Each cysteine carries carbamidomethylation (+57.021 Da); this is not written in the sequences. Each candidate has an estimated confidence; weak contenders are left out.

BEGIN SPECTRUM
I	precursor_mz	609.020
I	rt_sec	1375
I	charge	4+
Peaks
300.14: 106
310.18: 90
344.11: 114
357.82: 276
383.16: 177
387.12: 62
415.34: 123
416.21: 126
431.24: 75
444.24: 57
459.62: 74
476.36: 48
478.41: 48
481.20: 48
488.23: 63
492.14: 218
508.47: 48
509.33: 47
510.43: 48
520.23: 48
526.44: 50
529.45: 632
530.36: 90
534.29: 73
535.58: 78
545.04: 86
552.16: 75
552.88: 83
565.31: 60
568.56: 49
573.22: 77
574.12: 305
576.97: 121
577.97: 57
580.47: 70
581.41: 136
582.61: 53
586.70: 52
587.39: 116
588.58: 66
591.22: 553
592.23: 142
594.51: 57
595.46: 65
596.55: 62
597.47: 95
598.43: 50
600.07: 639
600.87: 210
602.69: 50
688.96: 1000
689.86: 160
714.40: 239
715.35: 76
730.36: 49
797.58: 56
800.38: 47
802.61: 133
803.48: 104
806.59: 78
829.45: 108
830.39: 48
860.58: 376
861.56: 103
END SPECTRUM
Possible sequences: {"PAHNSHPTTCSGEPMDPEEIAR": 0.90}
Chemical formula: C99H153N31O37S2 | Intensity explained: 40% | Observed mass: 2432.051 Da | Order not fixed by the main ion series: P1-E13, P17-E18, E19-R22
Assigned peaks: 357.82 [y6++] | 415.34 [y7++] | 488.23 [y4] | 492.14 [b14+++] | 529.45 [y9++] | 574.12 [b16+++] | 688.96 [b13++] | 714.40 [y6] | 715.35 [y6 13C] | 829.45 [y7] | 830.39 [y7 13C] | 860.58 [b16++]

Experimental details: Conditions of this sample: run type: standard; material: synthetic tryptic peptide pool. Tandem mass spectra were obtained on Orbitrap Fusion ETD by means of CID fragmentation. MS2 resolution: low (0.5 m/z tolerance). Material: synthetic peptides.